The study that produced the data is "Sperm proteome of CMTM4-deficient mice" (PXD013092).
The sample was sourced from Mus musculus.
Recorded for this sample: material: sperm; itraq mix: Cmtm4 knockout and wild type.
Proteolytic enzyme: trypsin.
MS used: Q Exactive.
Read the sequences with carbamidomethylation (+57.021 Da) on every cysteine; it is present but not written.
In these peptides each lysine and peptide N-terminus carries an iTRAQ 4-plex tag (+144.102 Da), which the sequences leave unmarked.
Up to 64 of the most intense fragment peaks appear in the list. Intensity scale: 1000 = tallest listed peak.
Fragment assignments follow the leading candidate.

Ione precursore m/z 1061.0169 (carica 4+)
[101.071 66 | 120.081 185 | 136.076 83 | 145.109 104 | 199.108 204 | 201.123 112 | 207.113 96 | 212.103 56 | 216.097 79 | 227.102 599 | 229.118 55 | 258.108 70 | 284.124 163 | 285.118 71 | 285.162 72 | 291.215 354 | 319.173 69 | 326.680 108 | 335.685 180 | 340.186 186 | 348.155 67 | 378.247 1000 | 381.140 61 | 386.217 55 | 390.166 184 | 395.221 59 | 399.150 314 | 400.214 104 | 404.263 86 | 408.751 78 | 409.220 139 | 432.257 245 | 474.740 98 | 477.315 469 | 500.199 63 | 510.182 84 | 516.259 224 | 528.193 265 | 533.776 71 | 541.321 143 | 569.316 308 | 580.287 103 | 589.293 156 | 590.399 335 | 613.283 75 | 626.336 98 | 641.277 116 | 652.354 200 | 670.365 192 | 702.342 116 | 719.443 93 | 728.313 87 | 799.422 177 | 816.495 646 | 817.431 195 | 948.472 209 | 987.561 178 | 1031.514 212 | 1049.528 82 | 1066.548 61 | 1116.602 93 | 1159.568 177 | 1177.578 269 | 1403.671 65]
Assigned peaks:
291.215 → y1
378.247 → y2
477.315 → y3
590.399 → y4
719.443 → y5
816.495 → y6
408.751 → y6++
987.561 → y8
1116.602 → y9
319.173 → b2
432.257 → b3
569.316 → b4
285.162 → b4++
670.365 → b5
335.685 → b5++
817.431 → b6
409.220 → b6++
948.472 → b7
474.740 → b7++
1049.528 → b8
1177.578 → b9
589.293 → b9++
1403.671 → b11
702.342 → b11++
652.354 → b5-H2O
326.680 → b5-H2O++
799.422 → b6-H2O
400.214 → b6-H2O++
1031.514 → b8-H2O
516.259 → b8-H2O++
1159.568 → b9-H2O
580.287 → b9-H2O++
404.263 → a3
541.321 → a4
199.108 → internal PE-CO
201.123 → internal SI
212.103 → internal NP
216.097 → internal SQ
227.102 → internal PE
229.118 → internal LD
258.108 → internal QE
284.124 → internal PAD
340.186 → internal PEL
390.166 → internal PEY
399.150 → internal PADD
528.193 → internal PADDE
641.277 → internal PADDEL
101.071 → Q immonium
120.081 → F immonium
136.076 → Y immonium
145.109 → cleaved tag
Matches:
1. SSIHTFMTQPEYPADDELSQSFLDIQEGNPELVSK, probability 99%
Molecular formula: C181[13C]6H286N44[15N]2O64S | Explained intensity: 91% | Bonds covered: 17 of 34 | Protein's organism: Mus musculus | Precursor neutral mass: 4240.038 Da | Residues the ladder does not order: S1-S2, P10-E11, Y12-Q26, G28-N29